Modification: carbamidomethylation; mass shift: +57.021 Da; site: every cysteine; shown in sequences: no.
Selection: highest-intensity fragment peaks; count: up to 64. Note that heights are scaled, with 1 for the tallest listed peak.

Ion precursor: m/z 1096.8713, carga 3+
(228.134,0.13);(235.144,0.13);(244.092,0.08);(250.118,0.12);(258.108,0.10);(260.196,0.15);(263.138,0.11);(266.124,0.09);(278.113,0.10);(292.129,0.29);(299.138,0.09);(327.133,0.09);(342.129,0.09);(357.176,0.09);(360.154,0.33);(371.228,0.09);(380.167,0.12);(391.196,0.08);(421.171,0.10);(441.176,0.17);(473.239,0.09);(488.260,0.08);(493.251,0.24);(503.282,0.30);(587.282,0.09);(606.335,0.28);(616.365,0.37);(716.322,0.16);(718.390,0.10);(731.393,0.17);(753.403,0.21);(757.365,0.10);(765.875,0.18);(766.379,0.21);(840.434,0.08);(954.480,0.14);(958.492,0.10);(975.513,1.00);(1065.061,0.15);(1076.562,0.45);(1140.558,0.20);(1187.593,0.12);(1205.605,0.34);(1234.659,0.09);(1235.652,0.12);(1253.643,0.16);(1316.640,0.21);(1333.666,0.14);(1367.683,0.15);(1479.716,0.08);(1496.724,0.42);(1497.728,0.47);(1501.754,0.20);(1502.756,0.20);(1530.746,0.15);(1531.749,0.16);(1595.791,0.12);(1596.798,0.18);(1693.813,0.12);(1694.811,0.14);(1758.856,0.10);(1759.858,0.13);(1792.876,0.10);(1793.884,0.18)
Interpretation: GHANLLFSNWLNYYVYQETPFDLNELK
Chance of being right: 0.99
Close rivals: none close
Modifications: none
Formula: C155H218N36O44
Precursor error: -0.2 ppm
Matched intensity: 93%
Backbone bonds with an ion: 21 of 26
Species: Acetivibrio thermocellus
Measured neutral mass: 3287.592 Da
Residues the ladder does not order: G1-A3, P20-F21, N24-E25, L26-K27
Matched peaks:
260.196 → y2+ +LK
503.282 → y4+ +NE
616.365 → y5+ +L
731.393 → y6+ +D
975.513 → y8+ +PF
488.260 → y8++
1076.562 → y9+ +T
1205.605 → y10+ +E
1333.666 → y11+ +Q
1496.724 → y12+ +Y
1595.791 → y13+ +V
1758.856 → y14+ +Y
266.124 → b3+ +GHA
380.167 → b4+ +N
493.251 → b5+ +L
606.335 → b6+ +L
753.403 → b7+ +F
840.434 → b8+ +S
954.480 → b9+ +N
1140.558 → b10+ +W
1253.643 → b11+ +L
1367.683 → b12+ +N
1530.746 → b13+ +Y
765.875 → b13++
1693.813 → b14+ +Y
1792.876 → b15+ +V
371.228 → y3-H2O+
958.492 → y8-NH3+
1187.593 → y10-H2O+
1316.640 → y11-NH3+
757.365 → b13-NH3++
1502.756 → a13+
228.134 → internal NL
235.144 → internal YV-CO
244.092 → internal NE
250.118 → internal NY-CO
258.108 → internal QE
263.138 → internal YV
278.113 → internal NY
292.129 → internal YQ
299.138 → internal YY-CO
327.133 → internal YY
357.176 → internal LNE
360.154 → internal PFD
391.196 → internal LNY
421.171 → internal YQE
441.176 → internal NYY
473.239 → internal PFDL
587.282 → internal PFDLN
716.322 → internal PFDLNE
766.379 → b13++ M+1
1497.728 → y12+ M+1
1531.749 → b13+ M+1
1596.798 → y13+ M+1
1694.811 → b14+ M+1
1759.858 → y14+ M+1
1793.884 → b15+ M+1

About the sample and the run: Conditions of this sample: organism: SEM1b microbial consortium (Ruminiclostridium thermocellum, Coprothermobacter proteolyticus, Methanothermobacter thermautotrophicus and others); material: cells from culture; medium: spruce cellulose medium; time: 18 h. Digested with trypsin. The peptide ions were fragmented by HCD; the mass spectrometer was Q Exactive.